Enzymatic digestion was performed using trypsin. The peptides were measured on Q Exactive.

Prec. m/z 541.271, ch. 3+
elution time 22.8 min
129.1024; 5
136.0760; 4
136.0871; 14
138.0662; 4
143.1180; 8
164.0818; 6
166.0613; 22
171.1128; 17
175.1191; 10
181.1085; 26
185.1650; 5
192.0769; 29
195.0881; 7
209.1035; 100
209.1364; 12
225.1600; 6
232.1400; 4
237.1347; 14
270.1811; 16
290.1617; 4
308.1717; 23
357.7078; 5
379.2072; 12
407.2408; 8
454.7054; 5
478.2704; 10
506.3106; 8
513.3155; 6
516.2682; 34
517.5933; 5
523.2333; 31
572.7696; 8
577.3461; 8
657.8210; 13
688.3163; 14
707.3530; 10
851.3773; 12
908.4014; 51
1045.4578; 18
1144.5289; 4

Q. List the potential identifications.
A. {"AHVAVVHGYGDHFGR": 0.99}

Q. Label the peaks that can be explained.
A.
- y1, 175.1191
- y2, 232.1400
- y4, 516.2682
- y6, 688.3163
- y7, 851.3773
- y8, 908.4014
- y8++, 454.7054
- y9, 1045.4578
- y9++, 523.2333
- y10, 1144.5289
- y10++, 572.7696
- y12++, 657.8210
- y13++, 707.3530
- y14+++, 517.5933
- b2, 209.1035
- b3, 308.1717
- b4, 379.2072
- b6, 577.3461
- b7++, 357.7078
- b3-H2O, 290.1617
- a2, 181.1085
- internal VA-CO, 143.1180
- internal VA, 171.1128
- internal HG, 195.0881
- internal HV, 237.1347
- internal VAV, 270.1811
- internal HVAV, 407.2408
- Imm-Y, 136.0760